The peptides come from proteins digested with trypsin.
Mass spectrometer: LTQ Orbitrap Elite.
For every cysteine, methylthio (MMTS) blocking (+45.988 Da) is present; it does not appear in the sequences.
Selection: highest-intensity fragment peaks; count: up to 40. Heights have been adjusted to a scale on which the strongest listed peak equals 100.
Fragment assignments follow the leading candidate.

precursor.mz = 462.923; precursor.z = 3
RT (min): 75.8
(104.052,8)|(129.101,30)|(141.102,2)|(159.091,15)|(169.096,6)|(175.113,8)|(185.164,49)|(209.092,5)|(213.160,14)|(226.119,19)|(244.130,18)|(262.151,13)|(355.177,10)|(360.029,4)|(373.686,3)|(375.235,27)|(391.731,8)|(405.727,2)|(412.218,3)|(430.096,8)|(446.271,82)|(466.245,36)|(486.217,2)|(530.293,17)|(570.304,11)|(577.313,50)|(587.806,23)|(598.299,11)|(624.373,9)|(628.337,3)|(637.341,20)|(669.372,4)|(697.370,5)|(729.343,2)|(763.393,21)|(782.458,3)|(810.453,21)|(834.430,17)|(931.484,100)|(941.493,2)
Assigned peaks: y(2)+ 262.151, y(3)+ 375.235, y(4)+ 446.271, y(5)+ 577.313, y(6)+ 763.393, y(7)+ 834.430, y(8)+ 931.484, y(8)++ 466.245, y(9)++ 530.293, y(10)++ 587.806, y(11)++ 637.341, b(2)+ 213.160, b(6)+ 624.373, b(7)+ 810.453, b(7)++ 405.727, b(8)+ 941.493, y(6)-NH3++ 373.686, y(11)-H2O++ 628.337, a(2)+ 185.164, a(7)+ 782.458, int PA-CO 141.102, int PA 169.096, int DK 244.130, int PAW 355.177, int DKPA 412.218, int PAWM 486.217, imm. M 104.052, imm. W 159.091
Best hit: LVDKPAWMALSR
Est. probability: 50%
Runners-up: IVDKPAWMALSR, probability 50%
Neutral mass: 1385.747 Da